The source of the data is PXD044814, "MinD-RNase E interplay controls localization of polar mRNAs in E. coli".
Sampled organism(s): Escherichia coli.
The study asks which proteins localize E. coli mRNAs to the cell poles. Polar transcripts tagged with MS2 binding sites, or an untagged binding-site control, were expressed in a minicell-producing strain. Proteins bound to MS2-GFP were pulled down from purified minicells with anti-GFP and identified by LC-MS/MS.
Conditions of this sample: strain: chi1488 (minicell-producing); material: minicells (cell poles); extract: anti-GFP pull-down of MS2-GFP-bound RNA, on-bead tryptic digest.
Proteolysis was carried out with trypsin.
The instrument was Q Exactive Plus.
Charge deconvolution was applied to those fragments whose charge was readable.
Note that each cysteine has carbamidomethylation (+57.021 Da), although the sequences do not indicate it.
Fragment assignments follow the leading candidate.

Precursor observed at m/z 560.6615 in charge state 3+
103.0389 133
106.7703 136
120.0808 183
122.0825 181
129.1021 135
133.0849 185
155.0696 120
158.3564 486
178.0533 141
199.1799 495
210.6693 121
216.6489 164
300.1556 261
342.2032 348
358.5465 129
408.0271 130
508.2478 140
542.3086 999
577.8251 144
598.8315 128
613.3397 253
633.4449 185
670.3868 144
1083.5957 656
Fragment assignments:
y9	1083.5957
y9²⁺	542.3086
y10²⁺	577.8251
y11²⁺	613.3397
b3	342.2032
y1-H2O	129.1021
a2	199.1799
internal-DLA	300.1556
Match: LLDLAAPDIIVRNEK
Estimated confidence: probable, 90%
Calculated monoisotopic mass: 1678.9618 Da
Source protein: DNA-directed RNA polymerase subunit beta' (rpoC, P0A8T8)
Location: 282-296
Taxon: Escherichia coli
Observed mass: 1678.963 Da
Order not shown by the fragments: L1-D3, P7-K15